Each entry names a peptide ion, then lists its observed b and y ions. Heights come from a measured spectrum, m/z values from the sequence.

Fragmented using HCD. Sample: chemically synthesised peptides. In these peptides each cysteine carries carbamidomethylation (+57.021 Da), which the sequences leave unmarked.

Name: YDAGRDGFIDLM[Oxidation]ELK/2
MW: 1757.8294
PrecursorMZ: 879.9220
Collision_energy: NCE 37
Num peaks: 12
147.113 431 y1
260.197 372 y2
279.098 158 b2
350.135 49 b3
389.239 65 y3
555.746 186 b10^2+
563.257 65 b5
678.284 129 b6
882.374 129 b8
995.458 106 b9
1110.485 999 b10
1223.569 133 b11

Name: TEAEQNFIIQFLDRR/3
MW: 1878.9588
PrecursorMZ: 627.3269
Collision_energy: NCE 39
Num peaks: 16
166.114 112 y2^2+
175.119 999 y1
231.098 942 b2
280.169 81 y4^2+
302.135 206 b3
331.220 721 y2
417.733 57 y6^2+
474.275 130 y7^2+
530.817 159 y8^2+
604.351 220 y9^2+
661.372 359 y10^2+
706.399 99 y5
725.402 367 y11^2+
789.923 335 y12^2+
825.442 971 y13^2+
889.963 84 y14^2+

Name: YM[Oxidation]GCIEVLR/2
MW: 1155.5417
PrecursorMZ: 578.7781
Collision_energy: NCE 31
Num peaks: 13
175.119 70 y1
288.203 46 y2
311.106 124 b2
368.127 27 b3
387.271 87 y3
395.218 6 y6^2+
497.246 63 y8^2+
516.314 154 y4
528.158 18 b4
629.398 129 y5
789.429 95 y6
846.450 999 y7
993.486 75 y8

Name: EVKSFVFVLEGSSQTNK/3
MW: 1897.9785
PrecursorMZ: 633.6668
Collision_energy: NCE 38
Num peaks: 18
131.081 226 y2^2+
147.113 499 y1
229.118 142 b2
261.156 416 y2
289.151 359 y5^2+
357.213 71 b3
362.203 480 y3
490.262 173 y4
577.294 305 y5
654.843 48 y12^2+
664.326 226 y6
690.382 370 b6
721.348 999 y7
819.922 169 b15^2+
837.451 430 b7
850.390 547 y8
936.519 195 b8
963.474 291 y9

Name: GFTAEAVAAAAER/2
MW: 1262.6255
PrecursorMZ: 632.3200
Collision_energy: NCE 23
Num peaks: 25
175.119 39 y1
205.097 121 b2
304.162 74 y2
306.145 253 b3
375.199 197 y3
377.182 131 b4
446.236 332 y4
479.751 21 y10^2+
506.225 160 b5
517.273 548 y5
530.275 150 y11^2+
577.262 267 b6
588.310 999 y6
603.809 11 y12^2+
676.330 229 b7
687.378 644 y7
747.367 137 b8
758.416 645 y8
818.404 96 b9
887.458 466 y9
889.441 49 b10
958.495 253 y10
960.479 15 b11
1059.543 101 y11
1089.521 6 b12

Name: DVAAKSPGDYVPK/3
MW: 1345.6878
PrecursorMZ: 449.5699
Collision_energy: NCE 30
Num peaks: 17
147.113 288 y1
215.103 422 b2
244.166 999 y2
286.140 53 b3
343.234 62 y3
388.203 91 y7^2+
495.766 158 y9^2+
506.297 106 y4
531.285 75 y10^2+
566.803 322 y11^2+
572.304 39 b6
616.338 13 y12^2+
621.324 41 y5
678.346 63 y6
775.398 626 y7
862.430 470 y8
990.525 54 y9

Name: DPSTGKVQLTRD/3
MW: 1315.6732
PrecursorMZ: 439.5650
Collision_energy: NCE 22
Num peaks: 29
134.045 2 y1
196.100 1 y3^2+
213.087 186 b2
252.642 5 y4^2+
290.146 6 y2
293.645 1 b6^2+
300.119 63 b3
316.672 10 y5^2+
343.179 2 b7^2+
366.206 13 y6^2+
391.194 40 y3
407.209 11 b8^2+
430.253 26 y7^2+
458.188 3 b5
458.764 318 y8^2+
463.751 5 b9^2+
504.278 75 y4
509.288 365 y9^2+
514.275 6 b10^2+
552.804 999 y10^2+
586.283 7 b6
592.325 2 b11^2+
601.330 34 y11^2+
632.336 40 y5
685.352 4 b7
731.405 29 y6
813.410 3 b8
859.500 2 y7
916.521 4 y8

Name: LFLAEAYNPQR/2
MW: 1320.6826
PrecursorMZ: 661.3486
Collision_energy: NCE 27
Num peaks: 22
175.119 50 y1
261.160 913 b2
303.178 14 y2
374.244 327 b3
400.230 300 y3
439.212 17 y7^2+
445.281 79 b4
474.730 22 y8^2+
514.273 256 y4
531.272 97 y9^2+
574.324 54 b5
604.807 29 y10^2+
645.361 58 b6
677.337 492 y5
748.374 620 y6
808.424 23 b7
877.416 776 y7
922.467 23 b8
948.453 999 y8
1061.537 734 y9
1147.578 4 b10
1208.606 61 y10

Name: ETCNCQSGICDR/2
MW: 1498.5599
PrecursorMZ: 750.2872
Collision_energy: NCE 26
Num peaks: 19
175.119 137 y1
231.098 32 b2
290.146 236 y2
391.128 47 b3
450.177 999 y3
498.205 34 y8^2+
505.171 47 b4
563.261 206 y4
620.282 726 y5
635.242 645 y10^2+
665.202 46 b5
685.766 100 y11^2+
707.314 859 y6
793.260 39 b6
835.373 553 y7
880.292 34 b7
995.403 492 y8
1109.446 407 y9
1269.477 151 y10

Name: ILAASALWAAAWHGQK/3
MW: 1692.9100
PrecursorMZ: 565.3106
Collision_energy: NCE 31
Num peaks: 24
147.113 181 y1
227.175 742 b2
275.171 31 y2
298.213 145 b3
332.193 225 y3
434.725 18 y8^2+
456.282 33 b5
469.252 318 y4
527.319 83 b6
527.765 155 y9^2+
584.307 141 y10^2+
619.825 76 y11^2+
655.331 269 y5
663.341 259 y12^2+
698.860 254 y13^2+
726.368 389 y6
734.378 803 y14^2+
790.920 228 y15^2+
797.405 674 y7
868.442 953 y8
1054.522 999 y9
1167.606 212 y10
1238.643 30 y11
1325.675 30 y12

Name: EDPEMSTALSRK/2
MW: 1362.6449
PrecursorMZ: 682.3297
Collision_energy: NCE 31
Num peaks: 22
147.113 10 y1
245.077 32 b2
303.214 10 y2
338.211 3 y6^2+
342.130 23 b3
381.727 4 y7^2+
390.246 44 y3
447.247 36 y8^2+
471.172 39 b4
503.330 53 y4
511.769 24 y9^2+
560.295 999 y10^2+
574.367 85 y5
602.213 21 b5
617.808 42 y11^2+
675.415 116 y6
689.245 9 b6
762.447 283 y7
893.487 262 y8
1022.530 93 y9
1119.583 99 y10
1217.547 8 b11

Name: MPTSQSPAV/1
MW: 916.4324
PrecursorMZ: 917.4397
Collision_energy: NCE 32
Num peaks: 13
189.123 67 y2
229.101 185 b2
286.176 999 y3
330.148 400 b3
373.208 439 y4
417.180 250 b4
545.239 500 b5
588.299 41 y6
632.271 965 b6
689.346 34 y7
729.324 34 b7
786.399 183 y8
800.361 119 b8

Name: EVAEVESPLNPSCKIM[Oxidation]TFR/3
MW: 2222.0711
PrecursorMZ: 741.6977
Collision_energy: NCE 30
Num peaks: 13
175.119 170 y1
229.118 392 b2
300.155 202 b3
429.198 129 b4
578.286 164 y9^2+
635.308 121 y10^2+
683.354 141 y5
740.376 999 y12^2+
783.892 552 y13^2+
848.413 751 y14^2+
897.948 528 y15^2+
997.987 351 y17^2+
1155.565 893 y9